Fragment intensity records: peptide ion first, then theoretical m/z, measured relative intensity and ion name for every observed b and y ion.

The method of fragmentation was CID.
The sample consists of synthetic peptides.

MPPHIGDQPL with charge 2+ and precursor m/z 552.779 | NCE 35
229.101   50% <b2>
229.155   50% <y2>
317.163   1% <b6++>
326.153   1% <b3>
357.213   5% <y3>
374.676   1% <b7++>
390.206   1% <y7++>
438.705   9% <b8++>
438.732   9% <y8++>
463.212   8% <b4>
472.240   1% <y4>
487.232   47% <b9++>
487.259   47% <y9++>
529.262   9% <y5>
576.296   11% <b5>
633.318   2% <b6>
642.346   7% <y6>
748.345   19% <b7>
779.405   2% <y7>
876.403   100% <b8>
876.457   100% <y8>
973.456   19% <b9>
973.510   19% <y9>

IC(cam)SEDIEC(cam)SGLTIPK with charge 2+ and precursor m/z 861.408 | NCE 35
244.166   11% <y2>
274.122   9% <b2>
357.250   15% <y3>
358.221   4% <y7++>
361.154   2% <b3>
438.236   1% <y8++>
458.297   15% <y4>
490.197   4% <b4>
502.758   1% <y9++>
559.300   4% <y10++>
571.381   7% <y5>
605.224   19% <b5>
616.813   1% <y11++>
628.403   15% <y6>
681.334   1% <y12++>
715.435   25% <y7>
718.308   21% <b6>
724.851   3% <y13++>
847.350   15% <b7>
875.466   41% <y8>
1004.508   100% <y9>
1007.381   8% <b8>
1094.413   8% <b9>
1117.592   23% <y10>
1151.434   7% <b10>
1232.619   27% <y11>
1264.518   19% <b11>
1361.662   11% <y12>
1365.566   20% <b12>
1448.694   52% <y13>
1478.650   58% <b13>
1575.703   2% <b14>
1608.724   1% <y14>

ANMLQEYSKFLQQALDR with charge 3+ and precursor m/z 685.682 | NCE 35
202.119   1% <y3++>
290.146   8% <y2>
301.666   4% <y5++>
317.128   14% <b3>
365.696   4% <y6++>
403.230   23% <y3>
422.238   5% <y7++>
430.212   12% <b4>
474.267   36% <y4>
495.772   2% <y8++>
533.255   3% <b9++>
558.270   14% <b5>
559.819   10% <y9++>
602.326   33% <y5>
603.336   38% <y10++>
606.790   15% <b10++>
663.332   31% <b11++>
727.361   18% <b12++>
730.384   43% <y6>
749.388   48% <y12++>
791.390   20% <b13++>
813.418   100% <y13++>
826.909   39% <b14++>
843.468   12% <y7>
850.376   34% <b7>
869.960   71% <y14++>
883.451   6% <b15++>
935.480   79% <y15++>
937.408   6% <b8>
940.964   4% <b16++>
990.537   5% <y8>
1065.503   4% <b9>
1118.632   1% <y9>
1205.664   1% <y10>
1212.572   9% <b10>
1325.656   8% <b11>
1368.727   1% <y11>
1453.714   1% <b12>

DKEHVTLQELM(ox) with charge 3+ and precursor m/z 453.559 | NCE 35
166.053   22% <y1>
187.090   1% <b3++>
244.129   1% <b2>
255.619   1% <b4++>
279.137   6% <y2>
305.153   1% <b5++>
355.677   1% <b6++>
373.172   1% <b3>
408.180   2% <y3>
412.219   1% <b7++>
476.248   7% <b8++>
510.231   2% <b4>
536.238   1% <y4>
540.770   23% <b9++>
558.274   1% <y9++>
597.312   100% <b10++>
609.299   1% <b5>
622.321   1% <y10++>
649.323   1% <y5>
710.347   1% <b6>
750.370   1% <y6>
823.431   1% <b7>
849.439   1% <y7>
951.489   1% <b8>
986.498   1% <y8>
1080.532   1% <b9>

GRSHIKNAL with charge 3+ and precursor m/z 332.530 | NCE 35
132.102   6% <y1>
151.085   1% <b3++>
203.139   1% <y2>
214.130   1% <b2>
219.614   9% <b4++>
223.142   1% <y4++>
276.156   4% <b5++>
279.684   9% <y5++>
301.162   1% <b3>
317.182   100% <y3>
340.204   1% <b6++>
391.730   1% <y7++>
397.225   5% <b7++>
432.744   45% <b8++>
438.221   14% <b4>
445.277   9% <y4>
551.305   3% <b5>
558.361   5% <y5>
679.400   1% <b6>

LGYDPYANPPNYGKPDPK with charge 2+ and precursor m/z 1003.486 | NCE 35
334.176   1% <b3>
359.193   1% <y3>
449.203   3% <b4>
456.245   3% <y4>
508.264   1% <y9++>
546.256   1% <b5>
556.790   1% <y10++>
584.340   1% <y5>
613.812   1% <y11++>
641.362   2% <y6>
649.330   1% <y12++>
709.319   4% <b6>
775.867   1% <b14++>
779.388   60% <y14++>
780.356   10% <b7>
804.425   3% <y7>
824.394   1% <b15++>
836.902   3% <y15++>
881.907   41% <b16++>
894.399   19% <b8>
918.434   2% <y16++>
918.468   2% <y8>
930.434   1% <b17++>
946.944   1% <y17++>
991.452   3% <b9>
1015.521   3% <y9>
1112.573   57% <y10>
1202.548   1% <b11>
1226.616   14% <y11>
1297.654   6% <y12>
1365.611   3% <b12>
1422.632   1% <b13>
1460.717   1% <y13>
1550.727   4% <b14>
1557.770   5% <y14>
1647.780   1% <b15>
1672.797   1% <y15>
1762.807   100% <b16>
1859.860   1% <b17>

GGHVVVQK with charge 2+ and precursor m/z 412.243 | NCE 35
147.113   10% <y1>
176.092   1% <b4++>
237.158   3% <y4++>
252.109   20% <b3>
275.161   8% <b6++>
275.171   8% <y2>
286.692   1% <y5++>
339.190   6% <b7++>
351.178   16% <b4>
355.221   100% <y6++>
374.240   15% <y3>
383.732   10% <y7++>
450.246   13% <b5>
473.308   29% <y4>
549.314   19% <b6>
572.377   54% <y5>
677.373   15% <b7>
709.436   5% <y6>
766.457   1% <y7>

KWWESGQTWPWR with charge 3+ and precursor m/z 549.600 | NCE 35
158.094   1% <b2++>
175.119   1% <y1>
181.103   1% <y2++>
229.629   8% <y3++>
251.134   1% <b3++>
315.182   3% <b2>
322.669   7% <y4++>
359.171   1% <b5++>
361.198   3% <y2>
373.193   13% <y5++>
387.682   1% <b6++>
437.222   4% <y6++>
451.711   14% <b7++>
458.251   100% <y3>
465.733   2% <y7++>
501.261   6% <b3>
502.235   38% <b8++>
509.249   5% <y8++>
573.770   8% <y9++>
595.275   74% <b9++>
630.303   9% <b4>
644.330   26% <y4>
666.810   5% <y10++>
717.336   4% <b5>
736.841   2% <b11++>
745.378   15% <y5>
759.849   2% <y11++>
774.357   8% <b6>
873.437   1% <y6>
902.416   7% <b7>
1003.463   7% <b8>
1017.490   1% <y8>
1189.542   2% <b9>

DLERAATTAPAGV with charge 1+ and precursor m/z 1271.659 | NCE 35
414.235   1% <y5>
514.262   2% <b4>
515.282   1% <y6>
585.299   1% <b5>
656.336   1% <b6>
687.367   1% <y8>
757.384   1% <b7>
758.404   1% <y9>
858.432   4% <b8>
914.505   28% <y10>
929.469   6% <b9>
1026.521   1% <b10>
1043.548   3% <y11>
1097.559   3% <b11>
1154.580   7% <b12>
1156.632   100% <y12>